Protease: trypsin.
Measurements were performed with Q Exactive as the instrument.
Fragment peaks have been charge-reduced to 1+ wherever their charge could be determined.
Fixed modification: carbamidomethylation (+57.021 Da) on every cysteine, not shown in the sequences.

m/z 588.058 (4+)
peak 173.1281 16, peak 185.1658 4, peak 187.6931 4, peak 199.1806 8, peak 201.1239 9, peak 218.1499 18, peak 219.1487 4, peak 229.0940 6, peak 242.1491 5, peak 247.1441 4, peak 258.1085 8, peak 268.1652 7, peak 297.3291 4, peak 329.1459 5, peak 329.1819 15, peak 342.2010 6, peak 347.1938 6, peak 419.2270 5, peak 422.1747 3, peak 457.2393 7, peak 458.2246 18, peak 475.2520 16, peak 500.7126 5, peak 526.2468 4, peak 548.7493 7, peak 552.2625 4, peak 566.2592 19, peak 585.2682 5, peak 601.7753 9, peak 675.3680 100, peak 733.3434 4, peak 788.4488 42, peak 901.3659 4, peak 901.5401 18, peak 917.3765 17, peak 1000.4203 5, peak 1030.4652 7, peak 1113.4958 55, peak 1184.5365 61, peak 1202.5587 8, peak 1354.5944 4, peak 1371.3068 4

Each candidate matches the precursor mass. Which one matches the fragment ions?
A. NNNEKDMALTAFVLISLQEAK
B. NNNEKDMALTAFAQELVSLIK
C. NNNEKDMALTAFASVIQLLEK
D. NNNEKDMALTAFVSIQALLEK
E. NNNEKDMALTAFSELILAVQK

A fits best.

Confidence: 99%
Annotated peaks: 201.1239 y2-NH3; 218.1499 y2; 219.1487 internal FV-CO; 229.0940 b2; 242.1491 internal LQ; 247.1441 internal FV; 258.1085 internal QE; 329.1459 internal QEA; 329.1819 y3-H2O; 347.1938 y3; 419.2270 internal TAFV; 457.2393 y4-H2O; 458.2246 y4-NH3; 475.2520 y4; 566.2592 b10++; 601.7753 b11++; 675.3680 y6; 788.4488 y7; 901.5401 y8; 917.3765 b8; 1030.4652 b9; 1113.4958 b10-H2O; 1184.5365 b11-H2O; 1202.5587 b11